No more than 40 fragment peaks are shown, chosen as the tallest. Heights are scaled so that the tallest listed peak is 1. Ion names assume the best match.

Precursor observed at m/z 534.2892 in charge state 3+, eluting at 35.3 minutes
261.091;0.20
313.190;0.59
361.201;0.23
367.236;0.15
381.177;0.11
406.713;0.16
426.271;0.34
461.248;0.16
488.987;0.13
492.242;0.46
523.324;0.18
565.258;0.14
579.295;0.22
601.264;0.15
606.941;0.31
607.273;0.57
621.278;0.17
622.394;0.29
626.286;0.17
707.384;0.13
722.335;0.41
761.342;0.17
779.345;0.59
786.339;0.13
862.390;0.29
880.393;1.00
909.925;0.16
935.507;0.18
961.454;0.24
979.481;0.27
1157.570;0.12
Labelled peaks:
y3	492.24
y4	621.28
y5	722.34
y6	779.35
y7	880.39
y8	979.48
b3	313.19
b4	426.27
b5	523.32
b6	622.39
y6-18	761.34
y6-18^2	381.18
y7-18	862.39
y8-18	961.45
y10-18	1157.57
y10-18^2	579.30
Proposed peptide: ALQLPVVTGTEWMR, 99%
Modified residues: none
Monoisotopic mass: 1599.8443 Da
Organism: Myxococcus xanthus
Neutral mass: 1599.846 Da
Order not fixed by the main ion series: A1-Q3, W12-R14

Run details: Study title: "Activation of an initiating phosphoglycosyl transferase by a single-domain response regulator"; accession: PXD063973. This sample is of Myxococcus xanthus DK 1622 origin. Experimental condition: strain: DK1622 background; material: cells. Digest: trypsin. MS2 spectra: HCD, acquired on Orbitrap Exploris 480.